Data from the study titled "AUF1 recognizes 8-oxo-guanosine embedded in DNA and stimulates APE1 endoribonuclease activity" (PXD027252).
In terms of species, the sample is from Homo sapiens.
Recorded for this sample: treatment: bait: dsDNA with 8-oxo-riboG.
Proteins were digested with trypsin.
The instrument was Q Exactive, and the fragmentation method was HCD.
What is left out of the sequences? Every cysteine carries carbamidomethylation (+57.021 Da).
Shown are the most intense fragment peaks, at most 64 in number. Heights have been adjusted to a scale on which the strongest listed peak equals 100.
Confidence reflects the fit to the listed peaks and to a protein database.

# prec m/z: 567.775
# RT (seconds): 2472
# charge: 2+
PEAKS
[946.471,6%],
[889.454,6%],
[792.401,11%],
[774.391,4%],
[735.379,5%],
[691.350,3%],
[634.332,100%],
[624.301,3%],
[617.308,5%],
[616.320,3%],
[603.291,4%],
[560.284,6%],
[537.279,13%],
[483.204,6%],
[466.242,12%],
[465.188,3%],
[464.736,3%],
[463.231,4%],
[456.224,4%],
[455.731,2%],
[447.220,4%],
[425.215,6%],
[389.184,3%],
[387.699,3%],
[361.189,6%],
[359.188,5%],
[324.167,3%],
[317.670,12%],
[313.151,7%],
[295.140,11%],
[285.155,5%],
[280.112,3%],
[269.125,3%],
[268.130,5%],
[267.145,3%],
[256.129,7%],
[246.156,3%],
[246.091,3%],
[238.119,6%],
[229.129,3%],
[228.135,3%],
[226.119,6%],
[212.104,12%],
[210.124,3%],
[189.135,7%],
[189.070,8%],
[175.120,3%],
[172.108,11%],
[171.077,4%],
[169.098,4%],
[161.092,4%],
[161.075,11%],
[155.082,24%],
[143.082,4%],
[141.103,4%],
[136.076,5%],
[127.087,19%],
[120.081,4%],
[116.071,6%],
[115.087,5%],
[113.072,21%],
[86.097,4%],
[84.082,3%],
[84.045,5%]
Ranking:
1. GMGPGTPAGYGR[+14.0157] (90%)
Monoisotopic mass: 1133.5288 Da; Protein's organism: Homo sapiens; Order taken from the database: G1-M2, G9-Y10
What each peak is:
- int GP-CO, 127.09
- immonium Y, 136.08
- int PA-CO, 141.10
- int GP, 155.08
- a2, 161.08
- int PA, 169.10
- y1-NH3, 172.11
- b2, 189.07
- y1, 189.14
- int GPG, 212.10
- int PAG, 226.12
- y2-NH3, 229.13
- int PGT-H2O, 238.12
- b3, 246.09
- y2, 246.16
- int PGT, 256.13
- int GPGT, 313.15
- y6^2, 317.67
- y7-H2O^2, 359.19
- y8-H2O^2, 387.70
- int PAGY, 389.18
- y10-H2O^2, 464.74
- y4, 466.24
- b6-H2O, 483.20
- y5, 537.28
- y6-NH3, 617.31
- y6, 634.33
- y7, 735.38
- y8-H2O, 774.39
- y8, 792.40
- y9, 889.45
- y10, 946.47